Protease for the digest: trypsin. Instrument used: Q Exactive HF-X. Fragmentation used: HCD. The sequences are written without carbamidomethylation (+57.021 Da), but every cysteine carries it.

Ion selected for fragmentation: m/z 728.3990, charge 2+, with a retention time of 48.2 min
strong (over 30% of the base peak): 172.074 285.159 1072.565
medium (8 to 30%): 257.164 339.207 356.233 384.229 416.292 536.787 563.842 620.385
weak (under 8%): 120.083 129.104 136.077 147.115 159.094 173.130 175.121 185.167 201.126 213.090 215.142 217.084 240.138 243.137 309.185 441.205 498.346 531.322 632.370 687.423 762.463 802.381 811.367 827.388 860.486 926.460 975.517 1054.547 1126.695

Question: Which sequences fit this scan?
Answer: GNLVPDEVTN[+0.9840]GIVK [very strong]

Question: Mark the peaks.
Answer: y1-H2O at 129.104; y1 at 147.115; b2 at 172.074; int(VT-CO) at 173.130; int(VT) at 201.126; int(PD) at 213.090; int(TN[+0.9840]) at 217.084; a3 at 257.164; b3 at 285.159; a4 at 356.233; b4 at 384.229; y4 at 416.292; int(VPDE) at 441.205; y5 at 531.322; y10 2+ at 536.787; y6 at 632.370; y8 at 860.486; y9 at 975.517; y10-H2O at 1054.547; y10 at 1072.565